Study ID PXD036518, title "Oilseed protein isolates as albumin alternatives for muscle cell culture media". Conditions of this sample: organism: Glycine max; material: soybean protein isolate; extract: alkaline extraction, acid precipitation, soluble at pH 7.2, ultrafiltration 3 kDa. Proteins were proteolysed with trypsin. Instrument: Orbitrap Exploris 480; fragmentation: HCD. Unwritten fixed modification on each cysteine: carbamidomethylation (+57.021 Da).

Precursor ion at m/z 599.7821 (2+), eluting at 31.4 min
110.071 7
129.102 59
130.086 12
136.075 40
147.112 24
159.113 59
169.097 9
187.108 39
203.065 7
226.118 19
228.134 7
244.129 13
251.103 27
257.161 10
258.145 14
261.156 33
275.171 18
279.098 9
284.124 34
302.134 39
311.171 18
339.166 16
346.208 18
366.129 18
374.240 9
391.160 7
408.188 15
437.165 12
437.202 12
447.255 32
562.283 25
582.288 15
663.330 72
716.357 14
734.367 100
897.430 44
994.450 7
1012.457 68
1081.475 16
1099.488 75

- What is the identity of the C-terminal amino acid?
  That is lysine (K).

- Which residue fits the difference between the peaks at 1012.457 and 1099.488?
  The separation is 87.031, consistent with serine (S) at residue mass 87.032.

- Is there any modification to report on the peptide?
  Nope.

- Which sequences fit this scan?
  VSDYATDTAQK, probability 99%

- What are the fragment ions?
  129.102 -> y1-H2O; 130.086 -> y1-NH3; 136.075 -> Y immonium; 147.112 -> y1; 159.113 -> a2; 169.097 -> b2-H2O; 187.108 -> b2; 203.065 -> internal SD; 251.103 -> internal DY-CO; 257.161 -> y2-H2O; 258.145 -> y2-NH3; 275.171 -> y2; 279.098 -> internal DY; 284.124 -> b3-H2O; 302.134 -> b3; 346.208 -> y3; 366.129 -> internal SDY; 437.165 -> internal SDYA; 447.255 -> y4; 562.283 -> y5; 663.330 -> y6; 716.357 -> y7-H2O; 734.367 -> y7; 897.430 -> y8; 994.450 -> y9-H2O; 1012.457 -> y9; 1081.475 -> y10-H2O; 1099.488 -> y10

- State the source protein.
  51 kDa seed maturation protein (PGMPM10, Q39801, Glycine max), residues 94 to 104.

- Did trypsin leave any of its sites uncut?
  None present.